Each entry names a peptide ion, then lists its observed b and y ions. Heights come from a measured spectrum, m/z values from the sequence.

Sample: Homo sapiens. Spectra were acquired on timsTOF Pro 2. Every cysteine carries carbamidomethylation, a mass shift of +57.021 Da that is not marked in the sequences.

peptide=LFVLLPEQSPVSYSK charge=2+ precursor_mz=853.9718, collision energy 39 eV
261.16, 10 <b_2>
360.23, 100 <b_3>
397.21, 3 <y_3>
473.31, 77 <b_4>
484.24, 16 <y_4>
586.40, 31 <b_5>
680.36, 10 <y_6>
683.45, 21 <b_6>
767.39, 3 <y_7>
895.45, 24 <y_8>
940.55, 16 <b_8>
1024.49, 14 <y_9>
1027.58, 14 <b_9>
1121.55, 39 <y_10>
1124.64, 16 <b_10>
1234.63, 16 <y_11>
1347.72, 14 <y_12>

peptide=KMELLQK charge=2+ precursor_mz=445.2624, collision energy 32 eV
260.14, 100 <b_2>
275.17, 46 <y_2>
388.26, 54 <y_3>
389.19, 46 <b_3>
501.34, 52 <y_4>
502.27, 39 <b_4>
630.38, 50 <y_5>
761.42, 70 <y_6>

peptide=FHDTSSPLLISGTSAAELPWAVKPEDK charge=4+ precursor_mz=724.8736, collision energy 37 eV
488.24, 41 <y_4>
499.75, 70 <b_9^2>
501.21, 43 <b_4>
535.29, 69 <y_9^2>
556.29, 88 <b_10^2>
591.83, 82 <y_10^2>
616.33, 22 <y_5>
656.35, 32 <y_11^2>
675.27, 100 <b_6>
715.40, 18 <y_6>
770.90, 53 <y_14^2>
772.33, 48 <b_7>
786.44, 52 <y_7>
793.40, 98 <b_16^2>
849.94, 81 <y_16^2>
885.41, 53 <b_8>
893.45, 65 <y_17^2>
914.46, 48 <b_18^2>
950.00, 48 <y_18^2>
972.51, 57 <y_8>
998.49, 23 <b_9>
1006.54, 45 <y_19^2>
1069.57, 51 <y_9>
1182.65, 24 <y_10>
1198.64, 39 <y_23^2>
1311.69, 11 <y_11>

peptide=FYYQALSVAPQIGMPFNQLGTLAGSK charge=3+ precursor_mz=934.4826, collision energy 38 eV
311.14, 45 <b_2>
362.20, 54 <y_4>
474.20, 69 <b_3>
475.29, 50 <y_5>
494.77, 100 <y_10^2>
568.31, 28 <y_11^2>
576.34, 61 <y_6>
602.26, 41 <b_4>
616.84, 95 <y_12^2>
633.36, 40 <y_7>
673.30, 48 <b_5>
746.44, 58 <y_8>
786.38, 40 <b_6>
873.41, 43 <b_7>
879.96, 70 <y_17^2>
915.48, 96 <y_18^2>
972.48, 96 <b_8>
1008.53, 70 <y_20^2>
1043.52, 43 <b_9>
1065.07, 44 <y_21^2>
1100.59, 60 <y_22^2>
1135.61, 8 <y_11>
1164.62, 56 <y_23^2>
1232.66, 52 <y_12>
1268.63, 39 <b_11>
1381.72, 48 <b_12>
1420.73, 48 <y_14>

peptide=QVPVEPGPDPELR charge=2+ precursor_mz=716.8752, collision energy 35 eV
514.30, 34 <y_4>
553.30, 22 <b_5>
726.38, 62 <y_6>
783.40, 47 <y_7>
880.45, 41 <y_8>
1009.49, 100 <y_9>
1108.56, 50 <y_10>
1205.62, 10 <y_11>

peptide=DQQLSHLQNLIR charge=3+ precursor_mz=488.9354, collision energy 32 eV
372.15, 43 <b_3>
401.29, 91 <y_3>
447.27, 100 <y_7^2>
490.79, 92 <y_8^2>
515.33, 92 <y_4>
589.30, 61 <b_10^2>
643.39, 78 <y_5>
756.47, 73 <y_6>
893.53, 51 <y_7>
980.56, 59 <y_8>
1093.65, 38 <y_9>
1177.60, 23 <b_10>